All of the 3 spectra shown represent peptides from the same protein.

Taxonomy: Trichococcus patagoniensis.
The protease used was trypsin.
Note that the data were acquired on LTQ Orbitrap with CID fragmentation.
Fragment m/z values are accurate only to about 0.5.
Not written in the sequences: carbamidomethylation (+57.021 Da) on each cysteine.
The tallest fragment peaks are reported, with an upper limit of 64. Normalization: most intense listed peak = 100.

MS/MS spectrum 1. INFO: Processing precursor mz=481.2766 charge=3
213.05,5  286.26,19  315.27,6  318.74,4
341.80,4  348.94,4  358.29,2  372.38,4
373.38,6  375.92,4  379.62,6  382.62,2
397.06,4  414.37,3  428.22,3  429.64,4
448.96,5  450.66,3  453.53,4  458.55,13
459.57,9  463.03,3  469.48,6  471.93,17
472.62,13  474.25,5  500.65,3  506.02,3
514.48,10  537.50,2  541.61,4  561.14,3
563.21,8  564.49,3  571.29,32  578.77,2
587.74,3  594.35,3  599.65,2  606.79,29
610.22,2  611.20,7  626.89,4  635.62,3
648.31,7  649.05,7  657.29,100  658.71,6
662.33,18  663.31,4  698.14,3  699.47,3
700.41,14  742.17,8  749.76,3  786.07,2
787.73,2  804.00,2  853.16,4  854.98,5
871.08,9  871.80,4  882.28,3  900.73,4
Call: KTAIQSLEPGNKR
Confidence in the match: near certain, 99%
Peak annotations: 657.29 -> y12^2 | 571.29 -> y5 or y10^2 | 606.79 -> y11^2 | 286.26 -> y5^2 | 700.41 -> y6 | 514.48 -> y9^2 | 474.25 -> y4 | 450.66 -> y8^2

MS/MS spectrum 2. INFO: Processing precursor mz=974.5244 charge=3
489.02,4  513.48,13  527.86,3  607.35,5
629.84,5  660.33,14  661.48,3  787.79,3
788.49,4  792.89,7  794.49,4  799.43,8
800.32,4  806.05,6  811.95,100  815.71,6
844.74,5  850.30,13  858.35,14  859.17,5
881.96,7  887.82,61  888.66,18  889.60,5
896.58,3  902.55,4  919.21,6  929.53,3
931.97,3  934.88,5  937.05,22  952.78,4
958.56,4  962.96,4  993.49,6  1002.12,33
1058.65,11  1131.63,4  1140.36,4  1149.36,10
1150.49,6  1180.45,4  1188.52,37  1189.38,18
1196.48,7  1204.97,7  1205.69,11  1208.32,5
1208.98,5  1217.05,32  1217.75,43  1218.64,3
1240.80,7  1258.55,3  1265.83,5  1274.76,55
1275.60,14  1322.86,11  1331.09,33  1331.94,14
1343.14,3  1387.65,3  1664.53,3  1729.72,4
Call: LFLDGPYLATDKTVEVEQNKFPLQR
Confidence in the match: near certain, 99%
Peak annotations: 811.95 -> y21^3 | 887.82 -> y23^3 | 1274.76 -> y22^2 | 1188.52 -> y20^2 or b11-H2O | 1331.09 -> y23^2 | 1002.12 -> y17^2 | 1217.05 -> y21^2 | 937.05 -> y24^3 | 858.35 -> y14^2 | 660.33 -> y5 | 850.30 -> y22^3 or y14-NH3^2 | 513.48 -> y4 | 1058.65 -> y18^2 or b19-H2O^2 | 1240.80 -> y10-H2O | 629.84 -> y10^2 | 1140.36 -> y19^2 | 902.55 -> y7 | 794.49 -> y13^2 | 1258.55 -> y10 | 1387.65 -> y11 | 661.48 -> y5+i

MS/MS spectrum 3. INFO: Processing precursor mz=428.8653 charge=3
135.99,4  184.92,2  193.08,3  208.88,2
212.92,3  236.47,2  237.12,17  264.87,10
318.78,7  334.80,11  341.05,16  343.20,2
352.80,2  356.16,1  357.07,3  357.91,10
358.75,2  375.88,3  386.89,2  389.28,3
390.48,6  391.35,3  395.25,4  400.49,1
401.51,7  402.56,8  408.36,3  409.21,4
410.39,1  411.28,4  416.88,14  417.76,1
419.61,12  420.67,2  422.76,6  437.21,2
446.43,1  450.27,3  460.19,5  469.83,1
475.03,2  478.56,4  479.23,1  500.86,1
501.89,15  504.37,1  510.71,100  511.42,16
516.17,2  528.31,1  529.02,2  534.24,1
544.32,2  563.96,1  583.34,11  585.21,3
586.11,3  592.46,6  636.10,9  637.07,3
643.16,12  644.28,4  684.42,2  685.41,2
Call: TYTM[+15.9949]GQHGFAR
Confidence in the match: near certain, 99%
Peak annotations: 510.71 -> y9^2 | 237.12 -> a2 | 341.05 -> y9^3 or b6-H2O^2 | 501.89 -> y9-H2O^2 | 583.34 -> y10-H2O^2 | 592.46 -> y10^2 | 460.19 -> y8^2 | 135.99 -> imm. Y | 450.27 -> y4 | 386.89 -> y7^2

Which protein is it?
Galactose mutarotase-like enzyme (C8U37_10823, A0A2T5IKV4).

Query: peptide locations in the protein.
TYTMGQHGFAR (67-77), LFLDGPYLATDKTVEVEQNKFPLQR (172-196), KTAIQSLEPGNKR (269-281).

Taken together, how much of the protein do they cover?
49/290 residues (17%).